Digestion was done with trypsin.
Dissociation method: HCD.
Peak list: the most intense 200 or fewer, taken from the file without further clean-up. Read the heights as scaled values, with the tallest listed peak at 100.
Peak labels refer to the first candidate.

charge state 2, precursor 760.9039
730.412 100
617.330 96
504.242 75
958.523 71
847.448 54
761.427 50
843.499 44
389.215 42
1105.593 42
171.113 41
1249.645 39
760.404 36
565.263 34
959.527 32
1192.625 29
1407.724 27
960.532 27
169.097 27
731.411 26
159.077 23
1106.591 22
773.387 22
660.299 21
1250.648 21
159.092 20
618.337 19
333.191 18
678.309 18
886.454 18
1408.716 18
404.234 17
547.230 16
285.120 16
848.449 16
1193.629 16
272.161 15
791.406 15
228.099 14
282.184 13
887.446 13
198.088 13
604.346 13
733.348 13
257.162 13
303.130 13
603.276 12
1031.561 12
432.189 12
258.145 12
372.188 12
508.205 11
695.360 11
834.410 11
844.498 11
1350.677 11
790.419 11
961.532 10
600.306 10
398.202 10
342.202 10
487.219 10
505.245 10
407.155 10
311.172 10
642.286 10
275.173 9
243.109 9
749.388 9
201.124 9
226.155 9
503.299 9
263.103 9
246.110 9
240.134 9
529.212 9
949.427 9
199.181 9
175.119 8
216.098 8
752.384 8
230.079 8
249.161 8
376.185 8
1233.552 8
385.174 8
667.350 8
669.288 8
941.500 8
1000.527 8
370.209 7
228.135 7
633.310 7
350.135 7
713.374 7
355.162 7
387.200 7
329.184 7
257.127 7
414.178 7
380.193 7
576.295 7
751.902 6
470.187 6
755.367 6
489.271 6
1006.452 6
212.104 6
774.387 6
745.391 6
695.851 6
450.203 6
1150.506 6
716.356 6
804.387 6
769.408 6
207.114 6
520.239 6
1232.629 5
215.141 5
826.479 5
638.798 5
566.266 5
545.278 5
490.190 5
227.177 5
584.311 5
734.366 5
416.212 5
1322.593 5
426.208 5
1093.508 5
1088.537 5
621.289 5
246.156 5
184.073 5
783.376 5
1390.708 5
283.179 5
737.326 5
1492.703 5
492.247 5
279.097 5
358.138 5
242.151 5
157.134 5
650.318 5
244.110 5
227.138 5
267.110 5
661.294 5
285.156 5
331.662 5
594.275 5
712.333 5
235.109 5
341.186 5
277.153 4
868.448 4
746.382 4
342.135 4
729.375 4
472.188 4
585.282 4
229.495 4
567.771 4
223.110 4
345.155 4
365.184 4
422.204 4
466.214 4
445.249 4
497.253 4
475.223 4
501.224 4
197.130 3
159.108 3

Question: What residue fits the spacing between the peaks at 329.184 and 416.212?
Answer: Spacing 87.028 -> serine (S), residue mass 87.032.

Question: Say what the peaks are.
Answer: 159.08 [internal GT], 171.11 [b2], 198.09 [internal GTG-H2O], 199.18 [internal II-CO], 207.11 [internal SF-CO], 216.10 [internal GTG], 227.18 [internal II], 228.10 [internal TGS-H2O], 230.08 [internal DN], 235.11 [internal SF], 243.11 [internal NQ], 246.11 [internal TGS], 257.16 [y2-H2O], 258.15 [y2-NH3], 263.10 [internal FD], 272.16 [b3], 275.17 [y2], 303.13 [internal GTGS], 311.17 [b4-H2O], 329.18 [b4], 342.20 [internal DII], 350.14 [internal SFD], 358.14 [internal DNQ], 372.19 [y3-NH3], 376.19 [internal FDI], 389.22 [y3], 398.20 [b5-H2O], 407.16 [internal GSFD], 416.21 [b5], 487.22 [y4-NH3], 489.27 [internal FDII], 504.24 [y4], 505.25 [y4 isotope], 545.28 [b6-H2O], 600.31 [y5-NH3], 617.33 [y5], 618.34 [y5 isotope], 650.32 [a7], 660.30 [b7-H2O], 678.31 [b7], 695.36 [y13-H2O++], 695.85 [y13-NH3++], 730.41 [y6], 731.41 [y6 isotope], 751.90 [parent-H2O++], 752.38 [parent-NH3++], 773.39 [b8-H2O], 774.39 [b8-H2O isotope], 791.41 [b8], 826.48 [y7-NH3], 843.50 [y7], 844.50 [y7 isotope], 941.50 [y8-NH3], 958.52 [y8], 959.53 [y8 isotope], 960.53 [y8 2nd isotope], 961.53 [y8 3rd isotope], 1105.59 [y9], 1106.59 [y9 isotope], 1192.63 [y10], 1193.63 [y10 isotope], 1232.63 [y11-NH3], 1249.65 [y11], 1250.65 [y11 isotope], 1350.68 [y12], 1390.71 [y13-NH3], 1407.72 [y13], 1408.72 [y13 isotope]

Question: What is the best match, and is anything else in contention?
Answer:
  IGTGSFDIIIDNQK: confident

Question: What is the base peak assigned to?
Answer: m/z 730.412, ion y6, the last 6 residues (IIDNQK), charge 1+.

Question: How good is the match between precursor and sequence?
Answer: The m/z should be 760.9014 in theory, so the error is +3.3 ppm.

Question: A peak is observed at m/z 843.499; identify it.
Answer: m/z 843.499 = y7; the last 7 residues (IIIDNQK), charge 1+.